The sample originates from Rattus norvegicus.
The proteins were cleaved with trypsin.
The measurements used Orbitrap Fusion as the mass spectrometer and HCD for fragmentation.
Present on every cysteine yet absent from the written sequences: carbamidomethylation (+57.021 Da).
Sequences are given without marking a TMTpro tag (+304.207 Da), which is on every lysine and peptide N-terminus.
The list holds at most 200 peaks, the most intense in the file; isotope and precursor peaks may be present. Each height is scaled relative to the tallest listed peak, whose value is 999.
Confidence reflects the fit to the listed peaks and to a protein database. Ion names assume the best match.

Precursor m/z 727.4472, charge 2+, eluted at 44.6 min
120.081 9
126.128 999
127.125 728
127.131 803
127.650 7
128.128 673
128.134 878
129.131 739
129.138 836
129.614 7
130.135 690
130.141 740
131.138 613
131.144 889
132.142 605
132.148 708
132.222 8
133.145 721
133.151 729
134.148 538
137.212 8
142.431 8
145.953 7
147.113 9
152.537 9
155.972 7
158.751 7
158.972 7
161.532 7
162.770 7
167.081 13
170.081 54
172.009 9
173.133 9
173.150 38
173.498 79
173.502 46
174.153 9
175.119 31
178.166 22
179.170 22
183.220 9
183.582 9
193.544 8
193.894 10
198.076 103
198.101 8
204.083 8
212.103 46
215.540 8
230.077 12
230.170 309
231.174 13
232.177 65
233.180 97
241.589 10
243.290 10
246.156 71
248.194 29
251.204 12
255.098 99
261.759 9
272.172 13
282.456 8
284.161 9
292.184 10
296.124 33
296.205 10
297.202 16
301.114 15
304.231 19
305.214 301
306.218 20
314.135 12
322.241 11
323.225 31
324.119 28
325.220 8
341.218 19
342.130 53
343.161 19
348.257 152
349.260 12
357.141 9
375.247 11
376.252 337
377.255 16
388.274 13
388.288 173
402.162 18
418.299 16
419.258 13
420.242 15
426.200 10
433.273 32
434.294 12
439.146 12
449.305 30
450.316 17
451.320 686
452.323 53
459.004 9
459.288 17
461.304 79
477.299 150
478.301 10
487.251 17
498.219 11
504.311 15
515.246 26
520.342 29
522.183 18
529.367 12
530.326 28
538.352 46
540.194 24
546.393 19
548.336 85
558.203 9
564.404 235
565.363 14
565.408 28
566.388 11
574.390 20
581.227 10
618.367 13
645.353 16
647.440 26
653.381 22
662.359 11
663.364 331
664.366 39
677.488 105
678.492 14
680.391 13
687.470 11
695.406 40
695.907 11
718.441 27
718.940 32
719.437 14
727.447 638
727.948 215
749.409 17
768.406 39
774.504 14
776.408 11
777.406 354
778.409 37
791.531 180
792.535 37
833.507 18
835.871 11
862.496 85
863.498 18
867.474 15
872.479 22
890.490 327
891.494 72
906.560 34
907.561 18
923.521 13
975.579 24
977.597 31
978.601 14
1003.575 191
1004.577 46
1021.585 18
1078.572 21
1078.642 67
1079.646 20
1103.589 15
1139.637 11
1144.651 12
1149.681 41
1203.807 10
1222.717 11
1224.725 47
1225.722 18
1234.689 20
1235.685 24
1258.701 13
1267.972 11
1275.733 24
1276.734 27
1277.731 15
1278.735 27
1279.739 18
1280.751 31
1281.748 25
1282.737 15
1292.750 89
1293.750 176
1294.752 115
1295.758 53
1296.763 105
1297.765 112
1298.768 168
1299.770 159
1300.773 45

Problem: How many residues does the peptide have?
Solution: Residue count: 8.

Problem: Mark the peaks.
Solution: {"126.128": "reporter", "131.144": "reporter", "128.134": "reporter", "129.138": "reporter", "127.131": "reporter", "130.141": "reporter", "129.131": "reporter", "133.151": "reporter", "127.125": "reporter", "133.145": "reporter", "132.148": "reporter", "130.135": "reporter", "451.320": "y1", "128.128": "reporter", "727.447": "parent 2+", "131.138": "reporter", "132.142": "reporter", "134.148": "reporter", "777.406": "b5", "376.252": "b1", "663.364": "b4", "890.490": "b6", "305.214": "tag ion", "564.404": "y2", "727.948": "parent 2+ isotope", "1003.575": "b7", "791.531": "y4", "348.257": "a1", "477.299": "b2", "677.488": "y3", "862.496": "a6", "548.336": "b3", "891.494": "b6 isotope", "1078.642": "y7", "452.323": "y1 isotope", "1004.577": "b7 isotope", "664.366": "b4 isotope", "792.535": "y4 isotope", "778.409": "b5 isotope", "906.560": "y5", "718.940": "parent-NH3 2+", "977.597": "y6", "449.305": "a2", "520.342": "a3", "565.408": "y2 isotope", "530.326": "b3-H2O", "718.441": "parent-H2O 2+", "975.579": "a7", "872.479": "b6-H2O", "306.218": "tag ion isotope", "1079.646": "y7 isotope", "546.393": "y2-H2O", "343.161": "int(DNL)", "341.218": "int(NLI)", "863.498": "a6 isotope", "402.162": "int(TADN)", "907.561": "y5 isotope", "749.409": "a5", "459.288": "b2-H2O", "645.353": "b4-H2O", "377.255": "b1 isotope", "301.114": "int(ADN)", "978.601": "y6 isotope", "774.504": "y4-NH3", "719.437": "parent-NH3 2+ isotope", "678.492": "y3 isotope", "434.294": "y1-NH3", "230.077": "int(DN)", "349.260": "a1 isotope", "478.301": "b2 isotope"}

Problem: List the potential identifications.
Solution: ATADNLIK
Conf.: 0.99
Close rivals: n/a

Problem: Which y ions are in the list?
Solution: y1, y2, y3, y4, y5, y6 and y7.

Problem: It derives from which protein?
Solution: Enoyl-CoA delta isomerase 1, mitochondrial (Eci1, P23965), residues 248 to 255; the same sequence is also encoded elsewhere (other genes: 1).

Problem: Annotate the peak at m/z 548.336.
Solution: What appears at m/z 548.336 is b3, namely the first 3 residues (ATA), charge 1+.

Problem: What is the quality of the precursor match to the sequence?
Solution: Calculated m/z: 727.4471; error: +0.1 ppm.